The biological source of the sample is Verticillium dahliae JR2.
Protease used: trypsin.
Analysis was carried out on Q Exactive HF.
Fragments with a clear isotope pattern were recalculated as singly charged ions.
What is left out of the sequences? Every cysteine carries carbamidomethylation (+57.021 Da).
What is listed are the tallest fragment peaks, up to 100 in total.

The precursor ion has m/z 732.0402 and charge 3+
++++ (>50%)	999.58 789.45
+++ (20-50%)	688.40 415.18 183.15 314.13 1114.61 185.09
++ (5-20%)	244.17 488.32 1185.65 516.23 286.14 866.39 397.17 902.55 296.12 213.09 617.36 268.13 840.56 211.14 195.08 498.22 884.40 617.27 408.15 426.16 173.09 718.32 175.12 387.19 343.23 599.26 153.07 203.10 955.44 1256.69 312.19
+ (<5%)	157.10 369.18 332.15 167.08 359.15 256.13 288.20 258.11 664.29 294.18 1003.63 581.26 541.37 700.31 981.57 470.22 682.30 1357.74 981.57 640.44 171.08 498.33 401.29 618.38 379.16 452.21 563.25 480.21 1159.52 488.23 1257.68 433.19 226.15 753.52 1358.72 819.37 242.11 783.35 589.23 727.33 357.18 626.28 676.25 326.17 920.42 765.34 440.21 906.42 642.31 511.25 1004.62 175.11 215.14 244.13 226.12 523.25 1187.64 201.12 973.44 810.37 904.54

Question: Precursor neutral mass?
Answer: The value is 2193.099 Da, the product of (m/z − 1.00728) and 3.

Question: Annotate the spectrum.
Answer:
y1 175.12
y2 288.20
y3 401.29
y4 488.32
y5 617.36
y6 688.40
y7 789.45
y9 999.58
y10 1114.61
y11 1185.65
y12 1256.69
y13 1357.74
b3 332.15
b4 433.19
y9-H2O 981.57
b2-H2O 213.09
b3-H2O 314.13
b4-H2O 415.18
b5-H2O 516.23
b6-H2O 617.27
b7-H2O 718.32
b8-H2O 819.37
b9-H2O 920.42
a2 203.10
internal TA 173.09
internal PI-CO 183.15
internal SI 201.12
internal PI 211.14
internal IT 215.14
internal TAA-H2O 226.12
internal TAA 244.13
internal AAD 258.11
internal PIT-H2O 294.18
internal PIT 312.19
internal DPI 326.17
internal TAAD 359.15

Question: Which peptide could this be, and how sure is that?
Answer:
1. [Acetyl]-STTTTTTTTAADPITAESILR (0.99)